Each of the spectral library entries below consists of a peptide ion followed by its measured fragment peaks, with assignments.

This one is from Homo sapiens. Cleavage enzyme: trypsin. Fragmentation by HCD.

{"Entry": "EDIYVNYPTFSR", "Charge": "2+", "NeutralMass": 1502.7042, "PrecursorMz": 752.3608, "ms2": [[112.087, 0.04, "R-NH3 immonium"], [120.081, 0.15, "F immonium"], [129.102, 0.05], [136.076, 0.93, "Y immonium"], [157.108, 0.04, "y1-H2O"], [158.092, 0.08, "y1-NH3"], [175.119, 0.56, "y1"], [181.061, 0.04], [181.097, 0.05, "internal PT-H2O"], [199.072, 0.11], [199.107, 0.05, "internal PT"], [201.123, 0.06], [214.119, 0.06, "internal VN"], [217.082, 0.13, "a2"], [219.113, 0.10], [219.149, 0.06], [227.066, 0.32, "b2-H2O"], [233.165, 0.07], [235.144, 0.20, "internal YV-CO"], [245.077, 1.00, "b2"], [245.124, 0.05, "y2-NH3"], [247.144, 0.06], [249.160, 0.10, "internal IY-CO"], [250.119, 0.08, "internal NY-CO"], [257.161, 0.19], [261.160, 0.25], [262.151, 0.08, "y2"], [263.139, 0.09, "internal YV"], [274.187, 0.05], [277.154, 0.06, "internal IY"], [278.114, 0.04, "internal NY"], [294.144, 0.05], [312.155, 0.16], [318.181, 0.06], [328.166, 0.06, "internal PTF-H2O"], [330.166, 0.05, "a3"], [332.197, 0.47], [340.151, 0.08, "b3-H2O"], [344.146, 0.04], [346.176, 0.06, "internal PTF"], [358.161, 0.37, "b3"], [366.182, 0.06], [377.182, 0.13, "y6-NH3++"], [392.196, 0.06, "y3-NH3"], [404.230, 0.14], [409.219, 0.05, "y3"], [429.089, 0.07], [451.271, 0.11], [475.219, 0.04], [475.267, 0.07], [479.265, 0.09], [503.216, 0.04, "b4-H2O"], [510.268, 0.06, "y4"], [547.290, 0.05], [590.293, 0.24, "y5-NH3"], [607.320, 0.66, "y5"], [735.418, 0.06], [770.384, 0.31, "y6"], [867.402, 0.14, "y7-NH3"], [884.428, 0.80, "y7"], [895.395, 0.05], [966.470, 0.04, "y8-NH3"], [983.494, 0.52, "y8"], [1146.559, 0.34, "y9"]]}
P(correct): 0.99

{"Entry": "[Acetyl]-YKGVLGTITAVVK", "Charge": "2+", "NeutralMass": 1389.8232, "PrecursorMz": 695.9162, "ms2": [[111.145, 0.02], [119.049, 0.03], [120.081, 0.14], [125.351, 0.02], [126.091, 0.77], [129.102, 0.16, "y1-H2O"], [130.086, 0.06, "y1-NH3"], [136.075, 1.00, "Y immonium"], [136.085, 0.05], [143.118, 0.04], [147.113, 0.07, "y1"], [163.348, 0.02], [175.118, 0.04], [181.097, 0.19], [199.107, 0.03], [213.992, 0.15], [228.133, 0.16], [231.020, 0.04], [246.181, 0.08, "y2"], [247.145, 0.04], [254.151, 0.05], [255.017, 0.08], [255.991, 0.04], [256.128, 0.06], [270.179, 0.04, "internal GVL"], [271.013, 0.05], [273.030, 0.05], [284.008, 0.27], [289.025, 0.04], [289.154, 0.07], [313.024, 0.14], [317.149, 0.09, "b2-NH3"], [327.203, 0.27, "internal GVLG"], [334.175, 0.75, "b2"], [345.250, 0.06, "y3"], [370.538, 0.04], [385.246, 0.04, "internal LGTI"], [391.196, 0.49, "b3"], [416.288, 0.04, "y4"], [424.254, 0.04], [440.280, 0.04], [445.247, 0.04], [462.271, 0.17, "a4"], [490.263, 0.15, "b4"], [509.992, 0.06], [517.332, 0.07, "y5"], [525.303, 0.14], [547.148, 0.05], [638.395, 0.06], [788.483, 0.46, "y8"], [872.482, 0.06], [901.573, 0.38, "y9"], [1000.653, 0.05, "y10"], [1001.654, 0.07], [1057.660, 0.71, "y11"]]}
P(correct): 0.98

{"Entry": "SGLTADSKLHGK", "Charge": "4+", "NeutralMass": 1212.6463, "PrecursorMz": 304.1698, "ms2": [[110.072, 0.08, "H immonium"], [111.117, 0.18], [112.076, 0.27], [117.066, 0.27, "a2"], [120.081, 0.07], [129.103, 1.00, "y1-H2O"], [130.087, 0.08, "y1-NH3"], [132.102, 0.06], [140.071, 0.20], [141.066, 0.06], [142.123, 0.05], [143.118, 1.00], [145.061, 0.24, "b2"], [145.098, 0.62], [147.114, 0.07, "y1"], [170.061, 0.28], [171.113, 0.25], [173.093, 0.43], [175.119, 0.08], [182.082, 0.09], [184.098, 0.08], [186.124, 0.15, "y2-H2O"], [187.109, 0.07, "y2-NH3"], [187.144, 0.27], [194.967, 0.19], [195.088, 0.07], [196.967, 0.08], [199.170, 0.08], [200.093, 0.05], [204.135, 0.44, "y2"], [212.933, 0.09], [213.099, 0.06], [215.140, 0.19], [216.136, 0.08], [230.899, 0.05], [240.135, 0.06, "b3-H2O"], [251.152, 0.23], [258.146, 0.09, "b3"], [259.076, 0.37], [279.025, 0.41], [285.092, 0.06], [285.148, 0.08], [286.129, 0.22], [286.177, 0.05, "internal LTA"], [286.980, 0.06], [287.076, 0.08], [287.109, 0.14], [287.143, 0.06], [288.120, 0.17, "internal TAD"], [335.208, 0.19, "y6++"], [341.192, 0.45, "y3"], [359.196, 0.18, "b4"], [392.723, 0.06, "y7++"], [419.192, 0.10], [419.245, 0.25], [428.241, 0.05, "y8++"], [428.743, 0.06], [438.283, 0.06], [454.282, 0.46, "y4"], [478.763, 0.18, "y9++"], [582.380, 0.08, "y5"], [638.330, 0.07], [669.410, 0.21, "y6"], [784.432, 0.31, "y7"]]}
P(correct): 0.99